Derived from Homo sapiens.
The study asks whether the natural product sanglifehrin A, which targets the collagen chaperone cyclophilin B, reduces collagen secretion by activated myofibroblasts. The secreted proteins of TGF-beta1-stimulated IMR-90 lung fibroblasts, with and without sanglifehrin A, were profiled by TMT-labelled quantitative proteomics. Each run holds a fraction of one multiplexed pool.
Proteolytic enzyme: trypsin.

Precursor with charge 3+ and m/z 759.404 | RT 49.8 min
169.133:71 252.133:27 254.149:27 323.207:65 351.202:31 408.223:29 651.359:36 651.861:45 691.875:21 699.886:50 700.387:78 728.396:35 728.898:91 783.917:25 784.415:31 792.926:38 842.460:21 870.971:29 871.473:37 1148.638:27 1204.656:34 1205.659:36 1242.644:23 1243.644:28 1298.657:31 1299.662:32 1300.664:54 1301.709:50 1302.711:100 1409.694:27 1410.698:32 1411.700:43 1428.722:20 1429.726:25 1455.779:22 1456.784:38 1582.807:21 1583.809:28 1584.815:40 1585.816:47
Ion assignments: y10^2+ (651.359) | y10^2+ M+1 (651.861) | y11^2+ (699.886) | y11^2+ M+1 (700.387) | y12^2+ (728.396) | y13-NH3^2+ (783.917) | y13-NH3^2+ M+1 (784.415) | y9 (1204.656) | y9 M+1 (1205.659) | y10 (1301.709) | y12 (1455.779) | y12 M+1 (1456.784)
Possible identities: {"GEPGPVGVQGPPGPAGEEGK(tmtpro)R": "60%"}